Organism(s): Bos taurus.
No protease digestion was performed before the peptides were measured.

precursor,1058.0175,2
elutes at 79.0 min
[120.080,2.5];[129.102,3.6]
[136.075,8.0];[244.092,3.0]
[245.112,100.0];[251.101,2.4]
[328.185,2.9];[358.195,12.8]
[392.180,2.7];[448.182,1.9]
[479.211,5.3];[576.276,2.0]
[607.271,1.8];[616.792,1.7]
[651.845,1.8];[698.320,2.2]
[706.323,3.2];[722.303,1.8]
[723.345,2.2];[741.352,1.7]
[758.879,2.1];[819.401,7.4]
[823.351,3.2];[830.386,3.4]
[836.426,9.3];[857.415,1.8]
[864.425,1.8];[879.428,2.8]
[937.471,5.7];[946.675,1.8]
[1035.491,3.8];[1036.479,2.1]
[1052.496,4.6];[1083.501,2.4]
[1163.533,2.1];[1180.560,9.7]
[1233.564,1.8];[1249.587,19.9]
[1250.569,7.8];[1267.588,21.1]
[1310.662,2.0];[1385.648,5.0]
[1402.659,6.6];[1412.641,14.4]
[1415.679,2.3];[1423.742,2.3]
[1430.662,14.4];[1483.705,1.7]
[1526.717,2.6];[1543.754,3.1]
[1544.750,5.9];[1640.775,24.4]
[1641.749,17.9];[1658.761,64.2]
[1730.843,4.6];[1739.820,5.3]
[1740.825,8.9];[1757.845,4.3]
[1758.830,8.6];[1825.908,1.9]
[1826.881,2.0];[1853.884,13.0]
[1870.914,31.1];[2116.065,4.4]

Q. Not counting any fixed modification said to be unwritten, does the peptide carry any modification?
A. No, there is none to report.

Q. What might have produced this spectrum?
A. QDGFKFLTDQSYIDVLPE
Estimated probability: 99%

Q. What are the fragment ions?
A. 245.11: y_2 +PE | 358.20: y_3 +L | 244.09: b_2 +QD | 448.18: b_4 +GF | 576.28: b_5 +K | 723.35: b_6 +F | 836.43: b_7 +L | 937.47: b_8 +T | 1052.50: b_9 +D | 1180.56: b_10 +Q | 1267.59: b_11 +S | 1430.66: b_12 +Y | 1658.76: b_14 +ID | 1757.85: b_15 +V | 879.43: b_15^2 | 1870.91: b_16 +L | 706.32: b_6-NH3 | 819.40: b_7-NH3 | 1163.53: b_10-NH3 | 1249.59: b_11-H2O | 1250.57: b_11-NH3 | 1412.64: b_12-H2O | 1526.72: b_13-NH3 | 1641.75: b_14-NH3 | 1739.82: b_15-H2O | 1853.88: b_16-NH3 | 1402.66: a_12 | 251.10: int(SY) | 328.19: int(IDV) | 392.18: int(YID) | 479.21: int(SYID) | 120.08: immonium F | 136.08: immonium Y | 1740.83: b_15-H2O 13C